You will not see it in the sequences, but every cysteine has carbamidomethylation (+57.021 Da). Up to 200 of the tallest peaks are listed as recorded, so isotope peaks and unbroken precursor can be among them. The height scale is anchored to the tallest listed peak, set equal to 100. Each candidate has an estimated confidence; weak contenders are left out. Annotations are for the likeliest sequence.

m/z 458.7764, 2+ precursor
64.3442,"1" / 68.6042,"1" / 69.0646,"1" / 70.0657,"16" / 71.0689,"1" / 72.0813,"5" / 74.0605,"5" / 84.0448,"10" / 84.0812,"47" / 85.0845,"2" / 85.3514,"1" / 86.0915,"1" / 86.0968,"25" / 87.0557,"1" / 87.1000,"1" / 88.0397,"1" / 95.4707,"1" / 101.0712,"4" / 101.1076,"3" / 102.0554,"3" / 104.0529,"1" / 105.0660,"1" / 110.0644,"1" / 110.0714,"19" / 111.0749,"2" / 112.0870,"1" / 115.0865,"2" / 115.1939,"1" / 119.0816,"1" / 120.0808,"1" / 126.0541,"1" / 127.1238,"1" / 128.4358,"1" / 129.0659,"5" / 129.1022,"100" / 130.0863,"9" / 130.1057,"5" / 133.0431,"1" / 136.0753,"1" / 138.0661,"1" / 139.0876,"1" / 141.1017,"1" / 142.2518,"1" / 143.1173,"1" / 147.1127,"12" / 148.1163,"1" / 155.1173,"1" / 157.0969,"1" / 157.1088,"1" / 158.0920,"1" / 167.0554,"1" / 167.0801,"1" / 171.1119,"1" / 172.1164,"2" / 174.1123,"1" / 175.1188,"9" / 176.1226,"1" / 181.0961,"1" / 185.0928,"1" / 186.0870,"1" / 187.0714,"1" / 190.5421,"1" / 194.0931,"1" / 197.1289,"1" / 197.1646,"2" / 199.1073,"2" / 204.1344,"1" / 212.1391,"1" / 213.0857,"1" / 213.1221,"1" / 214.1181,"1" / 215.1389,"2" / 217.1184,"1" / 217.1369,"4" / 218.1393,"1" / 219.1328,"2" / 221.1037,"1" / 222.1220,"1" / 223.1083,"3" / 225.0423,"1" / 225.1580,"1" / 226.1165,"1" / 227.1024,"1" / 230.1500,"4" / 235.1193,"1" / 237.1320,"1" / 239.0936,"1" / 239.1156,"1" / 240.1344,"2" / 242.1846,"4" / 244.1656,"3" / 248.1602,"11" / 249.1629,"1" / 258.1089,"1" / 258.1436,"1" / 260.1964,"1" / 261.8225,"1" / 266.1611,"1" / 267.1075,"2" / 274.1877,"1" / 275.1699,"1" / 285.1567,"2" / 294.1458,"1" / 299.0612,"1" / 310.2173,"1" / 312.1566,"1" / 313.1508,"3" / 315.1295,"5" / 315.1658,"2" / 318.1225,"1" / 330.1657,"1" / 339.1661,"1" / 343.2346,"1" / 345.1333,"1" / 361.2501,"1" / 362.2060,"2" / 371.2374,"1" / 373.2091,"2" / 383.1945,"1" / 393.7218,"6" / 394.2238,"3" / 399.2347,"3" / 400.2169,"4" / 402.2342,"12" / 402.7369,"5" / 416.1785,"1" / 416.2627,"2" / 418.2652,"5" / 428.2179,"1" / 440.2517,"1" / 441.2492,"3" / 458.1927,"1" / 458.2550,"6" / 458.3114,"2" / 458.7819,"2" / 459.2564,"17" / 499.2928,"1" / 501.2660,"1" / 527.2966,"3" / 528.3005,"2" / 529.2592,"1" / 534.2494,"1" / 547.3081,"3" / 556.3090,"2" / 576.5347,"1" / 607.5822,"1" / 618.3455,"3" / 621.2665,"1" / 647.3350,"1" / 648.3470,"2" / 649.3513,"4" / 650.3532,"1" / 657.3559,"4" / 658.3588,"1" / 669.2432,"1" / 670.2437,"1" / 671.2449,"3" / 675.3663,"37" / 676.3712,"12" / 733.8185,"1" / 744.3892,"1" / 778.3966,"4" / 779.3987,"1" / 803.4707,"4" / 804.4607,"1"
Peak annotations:
y1 +K 147.1127
y2 +T 248.1602
y4 +GI 418.2652
y5 +E 547.3081
y6 +A 618.3455
y7 +G 675.3663
y8++ +K 402.2342
b2 +LK 242.1846
b6 556.3090
y1-H2O 129.1022
y1-NH3 130.0863
y2-H2O 230.1500
y3-H2O 343.2346
y7-H2O 657.3559
y8-NH3++ 393.7218
b2-NH3 225.1580
internal GAE 258.1089
internal GAEG 315.1295
imm(T) 74.0605
imm(E-H2O) 84.0448
imm(K-NH3) 84.0812
imm(L/I) 86.0968
imm(K) 101.1076
imm(E) 102.0554
imm(K-NH3) 13C 85.0845
imm(L/I) 13C 87.1000
y1-H2O 13C 130.1057
y1 13C 148.1163
y2 13C 249.1629
y8-NH3++ 13C 394.2238
y8++ 13C 402.7369
y7-H2O 13C 658.3588
y7 13C 676.3712
Rank 1: LKGAEGITK
Probability correct: 99%
Molecular formula: C40H73N11O13; Theoretical neutral mass: 915.5389 Da; Share of listed intensity explained: 60%; Bond coverage: 8 of 8; Precursor neutral mass: 915.538 Da; Order taken from the database: none

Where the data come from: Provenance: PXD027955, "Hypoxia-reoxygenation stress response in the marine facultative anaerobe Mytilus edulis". Source organism: Mytilus edulis. Experimental condition: material: digestive gland mitochondria; extract: phosphoprotein enrichment; treatment: hypoxia-reoxygenation (10 min anoxia, 15 min reoxygenation). The enzyme used for digestion was trypsin. The instrument used was Q Exactive.